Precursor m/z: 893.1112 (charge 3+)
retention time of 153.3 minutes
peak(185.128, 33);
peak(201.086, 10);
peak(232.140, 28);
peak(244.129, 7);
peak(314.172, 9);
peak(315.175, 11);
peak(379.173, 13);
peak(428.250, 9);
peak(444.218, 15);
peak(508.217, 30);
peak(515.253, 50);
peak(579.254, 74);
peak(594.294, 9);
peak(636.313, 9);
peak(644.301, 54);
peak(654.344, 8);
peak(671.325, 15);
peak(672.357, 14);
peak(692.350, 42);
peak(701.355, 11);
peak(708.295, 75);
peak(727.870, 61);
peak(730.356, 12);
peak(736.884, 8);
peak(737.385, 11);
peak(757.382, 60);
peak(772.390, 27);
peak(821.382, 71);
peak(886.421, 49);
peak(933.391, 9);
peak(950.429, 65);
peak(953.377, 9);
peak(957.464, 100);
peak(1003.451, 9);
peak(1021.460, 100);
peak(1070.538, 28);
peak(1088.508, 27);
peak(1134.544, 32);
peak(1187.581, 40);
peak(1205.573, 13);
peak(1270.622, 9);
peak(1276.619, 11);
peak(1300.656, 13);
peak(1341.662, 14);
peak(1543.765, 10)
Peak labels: 232.140 is y(2) +GR; 379.173 is y(3) +M[Oxidation]; 508.217 is y(4) +E; 579.254 is y(5) +A; 708.295 is y(6) +E; 821.382 is y(7) +L; 950.429 is y(8) +E; 1021.460 is y(9) +A; 1134.544 is y(10) +L; 1205.573 is y(11) +A; 1276.619 is y(12) +A; 185.128 is b(2) +AL; 730.356 is b(7); 1088.508 is b(10) +DKD; 1187.581 is b(11) +V; 594.294 is b(11)²⁺; 1300.656 is b(12) +L; 701.355 is b(13)²⁺ +T; 736.884 is b(14)²⁺ +A; 1543.765 is b(15) +A; 772.390 is b(15)²⁺; 315.175 is y(3)-CH4SO; 444.218 is y(4)-CH4SO; 515.253 is y(5)-CH4SO; 644.301 is y(6)-CH4SO; 757.382 is y(7)-CH4SO; 886.421 is y(8)-CH4SO; 933.391 is y(8)-NH3; 957.464 is y(9)-CH4SO; 1003.451 is y(9)-H2O; 1070.538 is y(10)-CH4SO; 692.350 is b(13)-H2O²⁺; 727.870 is b(14)-H2O²⁺; 201.086 is int AE; 244.129 is int DK; 314.172 is int LAE; 737.385 is b(14)²⁺ M+1
Best hit: ALDSETLDKDVLTAALAELEAEM[Oxidation]GR, probability 0.99
Chemical formula: C112H189N29O44S; Mass error: -1.7 ppm; Explained intensity: 93%; Cleavages seen: 16 of 24; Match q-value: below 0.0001; Source protein: GrpE protein homolog (CGE1, Q945T1); Location: 67-91; Protein's organism: Chlamydomonas reinhardtii; Measured neutral mass: 2676.312 Da; Order taken from the database: A1-L2, D3-L7, D8-D10, G24-R25

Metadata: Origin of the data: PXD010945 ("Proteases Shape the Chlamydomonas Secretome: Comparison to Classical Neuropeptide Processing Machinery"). Organism(s): Chlamydomonas reinhardtii. Conditions of this sample: material: soluble secretome of mating gametes; extract: SDS-PAGE gel slice, tryptic digest. Enzyme used for proteolysis: trypsin. MS instrument: Orbitrap Fusion.